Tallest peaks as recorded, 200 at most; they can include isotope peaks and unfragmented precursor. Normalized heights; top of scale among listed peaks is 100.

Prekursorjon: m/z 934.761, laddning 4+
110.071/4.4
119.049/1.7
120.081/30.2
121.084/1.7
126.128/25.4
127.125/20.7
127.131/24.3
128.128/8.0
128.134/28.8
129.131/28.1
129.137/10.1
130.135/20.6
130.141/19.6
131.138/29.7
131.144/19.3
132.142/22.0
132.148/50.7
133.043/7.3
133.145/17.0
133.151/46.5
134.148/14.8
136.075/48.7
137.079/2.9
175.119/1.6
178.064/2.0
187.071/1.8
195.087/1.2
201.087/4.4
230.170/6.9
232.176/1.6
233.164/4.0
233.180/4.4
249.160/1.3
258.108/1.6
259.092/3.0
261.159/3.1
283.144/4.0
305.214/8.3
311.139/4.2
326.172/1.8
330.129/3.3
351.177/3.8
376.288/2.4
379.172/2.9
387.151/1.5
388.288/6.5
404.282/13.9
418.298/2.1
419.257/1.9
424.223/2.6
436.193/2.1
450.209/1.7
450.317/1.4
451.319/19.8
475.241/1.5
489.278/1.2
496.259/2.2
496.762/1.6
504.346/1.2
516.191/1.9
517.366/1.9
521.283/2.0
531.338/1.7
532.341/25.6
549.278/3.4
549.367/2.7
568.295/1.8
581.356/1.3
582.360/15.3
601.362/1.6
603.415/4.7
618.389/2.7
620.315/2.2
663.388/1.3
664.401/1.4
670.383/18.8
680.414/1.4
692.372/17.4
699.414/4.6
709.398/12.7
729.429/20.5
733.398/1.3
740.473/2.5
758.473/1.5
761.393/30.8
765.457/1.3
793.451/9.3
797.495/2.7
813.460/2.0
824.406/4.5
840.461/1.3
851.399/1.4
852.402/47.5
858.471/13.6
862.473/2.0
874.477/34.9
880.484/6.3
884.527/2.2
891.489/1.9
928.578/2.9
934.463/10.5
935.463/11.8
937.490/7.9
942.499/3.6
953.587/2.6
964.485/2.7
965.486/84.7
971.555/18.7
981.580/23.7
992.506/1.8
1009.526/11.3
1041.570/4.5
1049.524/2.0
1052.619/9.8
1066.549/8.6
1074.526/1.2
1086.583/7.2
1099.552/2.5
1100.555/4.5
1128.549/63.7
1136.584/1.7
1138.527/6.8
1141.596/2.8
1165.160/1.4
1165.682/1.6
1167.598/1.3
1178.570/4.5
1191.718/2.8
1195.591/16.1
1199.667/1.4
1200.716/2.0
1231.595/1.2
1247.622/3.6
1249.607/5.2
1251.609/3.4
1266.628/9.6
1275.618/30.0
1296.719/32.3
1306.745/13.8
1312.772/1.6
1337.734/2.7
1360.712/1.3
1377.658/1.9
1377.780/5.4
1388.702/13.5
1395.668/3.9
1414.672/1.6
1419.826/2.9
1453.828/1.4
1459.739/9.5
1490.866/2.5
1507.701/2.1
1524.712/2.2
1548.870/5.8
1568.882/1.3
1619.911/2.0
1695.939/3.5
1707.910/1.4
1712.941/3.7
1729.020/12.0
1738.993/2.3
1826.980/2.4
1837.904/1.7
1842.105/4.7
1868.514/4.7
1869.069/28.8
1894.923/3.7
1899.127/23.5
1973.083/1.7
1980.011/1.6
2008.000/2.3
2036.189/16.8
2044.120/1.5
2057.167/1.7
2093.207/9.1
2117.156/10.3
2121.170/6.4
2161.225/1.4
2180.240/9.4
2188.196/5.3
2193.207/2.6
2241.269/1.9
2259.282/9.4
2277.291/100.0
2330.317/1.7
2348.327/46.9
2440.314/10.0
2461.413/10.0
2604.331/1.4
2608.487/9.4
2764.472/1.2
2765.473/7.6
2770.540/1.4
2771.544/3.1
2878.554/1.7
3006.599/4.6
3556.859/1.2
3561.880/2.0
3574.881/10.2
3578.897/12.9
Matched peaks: y1 +K(+304.21) = 451.319; y2 +M = 582.360; y3 +F = 729.429; y4 +E = 858.471; y5 +I = 971.555; y6 +D = 1086.583; y7 +L = 1199.667; y8 +P = 1296.719; y9 +K(+304.21) = 1729.020; y10 +L = 1842.105; y11 +G = 1899.127; y12 +H = 2036.189; y13 +G = 2093.207; y14 +S = 2180.240; y15 +P = 2277.291; y16 +A = 2348.327; y17 +I = 2461.413; y18 +F = 2608.487; y19 +Y = 2771.544; b1 +(+304.21)-V = 404.282; b2 +Q = 532.341; b3 +C(+57.02) = 692.372; b4 +C(+57.02) = 852.402; b5 +L = 965.486; b6 +Y = 1128.549; b7 +F = 1275.618; b8 +I = 1388.702; b9 +A = 1459.739; b13 = 1837.904; b14 +G = 1894.923; b15 +L = 2008.000; b16 +K(+304.21) = 2440.314; b19 +PLD = 2765.473; b20 +I = 2878.554; y4-H2O = 840.461; y15-H2O = 2259.282; y16-H2O = 2330.317; a1 = 376.288; a2 = 504.346; a4 = 824.406; a5 = 937.490; a6 = 1100.555; a7 = 1247.622; a8 = 1360.712; a15 = 1980.011; prec^2+ = 1868.514; internal GH = 195.087; internal FI-CO = 233.164; internal FI = 261.159; internal YF-CO = 283.144; internal YF = 311.139; internal PLD = 326.172; internal PSGH = 379.172; internal LYF = 424.223; internal PSGHG = 436.193; internal PSGHGL = 549.278; internal PLDIE = 568.295; internal GLK(+304.21) = 603.415; internal HGLK(+304.21) = 740.473; internal K(+304.21)PLD = 758.473; imm(H) = 110.071; imm(F) = 120.081; imm(C(cam)) = 133.043; imm(Y) = 136.075; cleaved tag = 305.214; reporter ion = 126.128; reporter ion = 127.125; reporter ion = 127.131; reporter ion = 128.128; reporter ion = 128.134; reporter ion = 129.131; reporter ion = 129.137; reporter ion = 130.135; reporter ion = 130.141; reporter ion = 131.138; reporter ion = 131.144; reporter ion = 132.142; reporter ion = 132.148; reporter ion = 133.145; reporter ion = 133.151; reporter ion = 134.148; imm(F) M+1 = 121.084; imm(Y) M+1 = 137.079
Top hit: (+304.21)-VQC(+57.02)C(+57.02)LYFIAPSGHGLK(+304.21)PLDIEFMK(+304.21) (99%)
Mods: a TMTpro tag on the N-terminus, carbamidomethylation on C3, carbamidomethylation on C4, a TMTpro tag on K16 and a TMTpro tag on K24
Intensity explained: 71%
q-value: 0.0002
Stretches of unproven order: none

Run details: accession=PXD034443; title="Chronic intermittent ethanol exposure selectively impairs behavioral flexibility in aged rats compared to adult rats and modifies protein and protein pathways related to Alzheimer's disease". Sample source (organism): Rattus norvegicus. Experimental condition: material: hippocampus; time: young adult (8 weeks old at start); tmt mix: ethanol gavage and water gavage rats; fraction: 17. The digest was prepared with trypsin. Note that the instrument was Q Exactive HF.